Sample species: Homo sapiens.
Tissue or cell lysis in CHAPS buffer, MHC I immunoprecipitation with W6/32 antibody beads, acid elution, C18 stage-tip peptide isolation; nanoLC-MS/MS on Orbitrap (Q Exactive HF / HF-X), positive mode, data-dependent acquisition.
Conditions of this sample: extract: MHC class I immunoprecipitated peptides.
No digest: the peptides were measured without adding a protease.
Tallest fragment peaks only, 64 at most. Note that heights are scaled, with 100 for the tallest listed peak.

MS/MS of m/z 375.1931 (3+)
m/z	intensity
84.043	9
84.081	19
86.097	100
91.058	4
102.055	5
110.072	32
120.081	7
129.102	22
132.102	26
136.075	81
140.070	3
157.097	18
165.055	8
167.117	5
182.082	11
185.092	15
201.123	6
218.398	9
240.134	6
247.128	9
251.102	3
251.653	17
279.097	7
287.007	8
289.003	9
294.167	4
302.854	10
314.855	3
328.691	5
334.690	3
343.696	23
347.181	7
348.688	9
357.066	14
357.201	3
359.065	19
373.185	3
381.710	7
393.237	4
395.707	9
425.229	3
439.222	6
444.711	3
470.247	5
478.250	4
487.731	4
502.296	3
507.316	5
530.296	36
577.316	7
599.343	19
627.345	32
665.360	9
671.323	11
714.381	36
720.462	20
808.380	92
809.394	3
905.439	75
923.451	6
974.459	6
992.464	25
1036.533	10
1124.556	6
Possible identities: {"SPHRVHYDL": "99%"}
Chemical formula: C50H74N16O14
Mass error: +0.4 ppm
Bond coverage: 7 of 8
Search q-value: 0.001
What each peak is: 86.097 imm L/I | 136.075 imm Y | 530.296 internal HRVH | 714.381 b6 | 110.072 imm H | 627.345 internal PHRVH | 132.102 y1 | 992.464 b8 | 157.097 a2 | 185.092 b2 | 1036.533 y8 | 348.688 b6-H2O++ | 247.128 y2 | 577.316 b5 | 974.459 b8-H2O | 439.222 b7++ | 470.247 y7++ | 393.237 internal HRV | 487.731 b8-H2O++ | 478.250 b4